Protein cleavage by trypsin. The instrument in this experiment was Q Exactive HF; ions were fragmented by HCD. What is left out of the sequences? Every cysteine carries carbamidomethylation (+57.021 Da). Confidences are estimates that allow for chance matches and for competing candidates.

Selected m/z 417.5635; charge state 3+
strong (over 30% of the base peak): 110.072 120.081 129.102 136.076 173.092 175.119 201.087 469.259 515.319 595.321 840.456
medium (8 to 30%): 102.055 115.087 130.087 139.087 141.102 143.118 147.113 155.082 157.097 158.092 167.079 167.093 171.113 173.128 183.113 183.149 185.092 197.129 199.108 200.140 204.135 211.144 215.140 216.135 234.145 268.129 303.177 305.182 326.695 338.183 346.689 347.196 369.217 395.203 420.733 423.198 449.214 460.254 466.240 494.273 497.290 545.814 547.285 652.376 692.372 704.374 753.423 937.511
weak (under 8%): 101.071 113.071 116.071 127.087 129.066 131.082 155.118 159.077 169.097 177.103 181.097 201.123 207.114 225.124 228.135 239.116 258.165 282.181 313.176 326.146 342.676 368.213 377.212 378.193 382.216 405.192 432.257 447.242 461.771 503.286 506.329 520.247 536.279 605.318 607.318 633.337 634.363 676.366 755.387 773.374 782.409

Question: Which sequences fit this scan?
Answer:
  AELPSTHPLASK (near certain, 99%)

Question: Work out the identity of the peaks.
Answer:
mz,ion
102.055,imm(E)
110.072,imm(H)
129.102,y1-H2O
130.087,y1-NH3
147.113,y1
173.092,a2
201.087,b2
201.123,y4-NH3²⁺
216.135,y2-H2O
234.145,y2
258.165,y5²⁺
282.181,PLA internal
305.182,y3
313.176,y9³⁺
326.146,STH internal
326.695,y6²⁺
368.213,y7-H2O²⁺
377.212,y7²⁺
420.733,y8²⁺
423.198,PSTH internal
460.254,y9-H2O²⁺
469.259,y9²⁺
515.319,y5
633.337,PSTHPL internal
634.363,y6-H2O
652.376,y6
753.423,y7
840.456,y8
937.511,y9